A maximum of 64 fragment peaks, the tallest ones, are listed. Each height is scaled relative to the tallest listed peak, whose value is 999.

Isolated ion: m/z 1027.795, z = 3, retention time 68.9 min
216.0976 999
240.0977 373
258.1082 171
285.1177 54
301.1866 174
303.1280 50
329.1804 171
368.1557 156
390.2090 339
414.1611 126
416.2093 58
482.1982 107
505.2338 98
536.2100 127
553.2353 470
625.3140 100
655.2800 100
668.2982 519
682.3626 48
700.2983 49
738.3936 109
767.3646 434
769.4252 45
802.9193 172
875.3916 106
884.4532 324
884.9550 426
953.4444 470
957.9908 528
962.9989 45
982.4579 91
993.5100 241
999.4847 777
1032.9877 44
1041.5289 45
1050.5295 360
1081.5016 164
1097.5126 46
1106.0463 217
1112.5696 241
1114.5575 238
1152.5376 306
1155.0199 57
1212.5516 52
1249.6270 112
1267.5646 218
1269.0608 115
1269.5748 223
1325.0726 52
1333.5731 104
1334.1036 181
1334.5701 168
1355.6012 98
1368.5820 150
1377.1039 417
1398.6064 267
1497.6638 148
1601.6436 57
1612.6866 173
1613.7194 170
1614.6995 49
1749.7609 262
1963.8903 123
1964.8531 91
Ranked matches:
* SGALSENDNMVTLHDVMDAQWVYDNTR - 99%
Matched intensity: 46%
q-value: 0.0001
Protein match: H/ACA ribonucleoprotein complex subunit CBF5 (CBF5, P33322)
Observed mass: 3080.363 Da
Residues whose order the peaks leave open: S1-A3, N7-N9, M10-V11, T12-L13, N25-R27
Fragment annotation: 390.21 y3 +NTR; 505.23 y4 +D; 668.30 y5 +Y; 767.36 y6 +V; 953.44 y7 +W; 1081.50 y8 +Q; 1152.54 y9 +A; 1267.56 y10 +D; 1398.61 y11 +M; 1497.66 y12 +V; 1612.69 y13 +D; 1749.76 y14 +H; 875.39 y14 2+; 1963.89 y16 +TL; 982.46 y16 2+; 1097.51 y18 2+ +MV; 1269.06 y21 2+ +NDN; 1333.57 y22 2+ +E; 1377.10 y23 2+ +S; 216.10 b3 +SGA; 329.18 b4 +L; 416.21 b5 +S; 1325.07 y22-NH3 2+; 1368.58 y23-NH3 2+; 301.19 a4

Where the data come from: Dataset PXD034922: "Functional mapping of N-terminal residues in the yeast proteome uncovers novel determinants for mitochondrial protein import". The sample is from Saccharomyces cerevisiae. Conditions of this sample: strain: BY4741; material: cells; genotype: ARD1-protein A tagged; treatment: bait Ard1p (NatA); extract: IgG affinity purification of translating ribosomes (sel-TRAP). Proteins were proteolysed with trypsin. Setup: Q Exactive, HCD.